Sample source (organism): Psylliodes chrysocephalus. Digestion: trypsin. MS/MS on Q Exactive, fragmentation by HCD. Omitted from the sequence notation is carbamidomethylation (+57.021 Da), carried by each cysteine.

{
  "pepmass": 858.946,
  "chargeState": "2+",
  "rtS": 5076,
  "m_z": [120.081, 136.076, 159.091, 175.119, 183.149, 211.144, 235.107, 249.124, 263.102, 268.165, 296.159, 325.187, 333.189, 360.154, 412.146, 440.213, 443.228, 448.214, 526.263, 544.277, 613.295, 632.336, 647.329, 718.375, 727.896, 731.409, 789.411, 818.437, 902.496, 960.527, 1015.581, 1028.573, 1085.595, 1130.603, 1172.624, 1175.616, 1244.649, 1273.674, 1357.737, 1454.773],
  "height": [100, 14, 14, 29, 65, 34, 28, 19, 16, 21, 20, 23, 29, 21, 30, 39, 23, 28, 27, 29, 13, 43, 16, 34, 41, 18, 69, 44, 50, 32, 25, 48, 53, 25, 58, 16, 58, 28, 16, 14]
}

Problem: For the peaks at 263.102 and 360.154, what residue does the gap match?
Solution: It works out to 97.052, which fits proline (P) (residue mass 97.053).

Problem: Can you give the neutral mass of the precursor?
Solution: Subtract 1.00728 from the m/z and multiply the result by 2: 1715.877 Da.

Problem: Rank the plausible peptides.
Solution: DFPINDLLAATELER
Certainty: near certain
Also possible: none

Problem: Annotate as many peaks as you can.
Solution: {"175.119": "y1", "647.329": "y5", "718.375": "y6", "789.411": "y7", "902.496": "y8", "1015.581": "y9", "1130.603": "y10", "1244.649": "y11", "1357.737": "y12", "1454.773": "y13", "727.896": "y13^2+", "263.102": "b2", "360.154": "b3", "235.107": "a2", "183.149": "int. PI-28", "211.144": "int. PI", "325.187": "int. PIN", "440.213": "int. PIND", "120.081": "imm F"}

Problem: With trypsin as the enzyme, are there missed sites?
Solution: No site was missed.

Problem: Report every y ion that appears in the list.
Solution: y1, y5, y6, y7, y8, y9, y10, y11, y12 and y13.

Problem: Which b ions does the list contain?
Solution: b2 and b3.

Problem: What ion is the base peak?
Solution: That's imm F at m/z 120.081, in other words the immonium ion of phenylalanine.